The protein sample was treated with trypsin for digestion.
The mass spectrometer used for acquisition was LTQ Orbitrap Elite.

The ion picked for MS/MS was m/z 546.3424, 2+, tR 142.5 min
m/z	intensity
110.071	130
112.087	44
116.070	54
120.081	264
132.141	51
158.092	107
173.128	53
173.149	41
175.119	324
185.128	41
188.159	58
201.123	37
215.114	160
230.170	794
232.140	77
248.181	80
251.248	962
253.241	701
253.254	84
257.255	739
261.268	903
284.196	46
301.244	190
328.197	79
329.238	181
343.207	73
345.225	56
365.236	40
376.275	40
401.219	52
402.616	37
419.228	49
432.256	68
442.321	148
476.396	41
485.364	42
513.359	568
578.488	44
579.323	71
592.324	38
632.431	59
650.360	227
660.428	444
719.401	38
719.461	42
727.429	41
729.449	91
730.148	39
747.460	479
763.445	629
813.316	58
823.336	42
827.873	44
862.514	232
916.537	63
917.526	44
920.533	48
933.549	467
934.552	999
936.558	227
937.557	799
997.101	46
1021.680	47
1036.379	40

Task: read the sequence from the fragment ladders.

A neutral mass of 1090.670 Da follows from the precursor at m/z 546.3424 with charge 2+.

Reading the y ions from the C-terminus, with water plus a proton (19.018) as the start:
y1 175.119: +156.101 = R
y2 232.140: +57.021 = G
y3 345.225: +113.085 = L/I
y4 432.256: +87.031 = S
y5 579.323: +147.067 = F
y6 650.360: +71.037 = A
y7 763.445: +113.085 = L/I
Taking the last y ion from MH+ leaves 328.23 = V with the terminal +229.16

Here is the b series, read from the N-terminus and starting from a proton (1.007):
b1 329.238: +328.231 = V with the terminal +229.16
b2 442.321: +113.083 = L/I
b3 513.359: +71.038 = A
b4 660.428: +147.069 = F
b5 747.460: +87.032 = S
End of the b ladder to MH+ - H2O: 326.21 = a gap of unknown composition

The assignment is (tmt)-VLAFSLGR, and calculation gives its mass as 1090.670 Da. The ladders do not distinguish L from I.

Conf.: 0.99
Identified fragments: y(1) at 175.119, y(2) at 232.140, y(3) at 345.225, y(4) at 432.256, y(5) at 579.323, y(6) at 650.360, y(7) at 763.445, b(1) at 329.238, b(2) at 442.321, b(3) at 513.359, b(4) at 660.428, b(5) at 747.460, y(1)-NH3 at 158.092, y(2)-NH3 at 215.114, y(3)-NH3 at 328.197, b(5)-H2O at 729.449, a(1) at 301.244, a(3) at 485.364, a(4) at 632.431, a(5) at 719.461, internal LAFS at 419.228, immonium R-NH3 at 112.087, immonium F at 120.081, tag ion at 230.170